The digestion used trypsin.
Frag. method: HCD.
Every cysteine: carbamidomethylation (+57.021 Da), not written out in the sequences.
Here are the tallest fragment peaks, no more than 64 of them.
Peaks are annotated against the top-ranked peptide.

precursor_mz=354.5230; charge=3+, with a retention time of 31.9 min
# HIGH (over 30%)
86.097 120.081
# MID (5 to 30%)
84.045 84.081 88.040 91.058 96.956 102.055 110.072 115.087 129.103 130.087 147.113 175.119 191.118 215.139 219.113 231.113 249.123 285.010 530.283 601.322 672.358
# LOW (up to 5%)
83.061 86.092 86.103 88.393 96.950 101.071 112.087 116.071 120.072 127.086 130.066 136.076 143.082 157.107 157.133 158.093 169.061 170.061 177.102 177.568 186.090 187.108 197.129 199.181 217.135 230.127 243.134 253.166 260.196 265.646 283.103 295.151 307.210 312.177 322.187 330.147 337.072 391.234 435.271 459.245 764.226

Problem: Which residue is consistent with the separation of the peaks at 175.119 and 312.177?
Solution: A difference of 137.058 is observed; it matches histidine (H), residue mass 137.059.

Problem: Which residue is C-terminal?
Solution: That is arginine (R).

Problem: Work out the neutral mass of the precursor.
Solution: 1060.547 Da, which is the difference m/z − 1.00728 multiplied by 3.

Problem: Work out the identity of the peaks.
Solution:
84.045,imm E-H2O
86.097,imm L/I
102.055,imm E
110.072,imm H
112.087,imm R-NH3
115.087,internal-AA-CO
120.081,imm F
143.082,internal-AA
157.107,y1-H2O
158.093,y1-NH3
175.119,y1
191.118,internal-FA-CO
215.139,a2
219.113,internal-FA
230.127,y3²⁺
243.134,b2
265.646,y4²⁺
295.151,y2-NH3
312.177,y2
459.245,y3
530.283,y4
601.322,y5
672.358,y6

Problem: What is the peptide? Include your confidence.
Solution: LEFAAAFHR 0.99

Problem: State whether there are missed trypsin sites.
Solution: There are none.

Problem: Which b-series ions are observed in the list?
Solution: b2.

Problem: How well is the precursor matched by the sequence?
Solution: Against the calculated m/z of 354.5224, the error is +1.7 ppm.

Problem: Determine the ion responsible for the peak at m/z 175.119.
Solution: Peak at m/z 175.119, assigned y1: the last residue (R), charge 1+.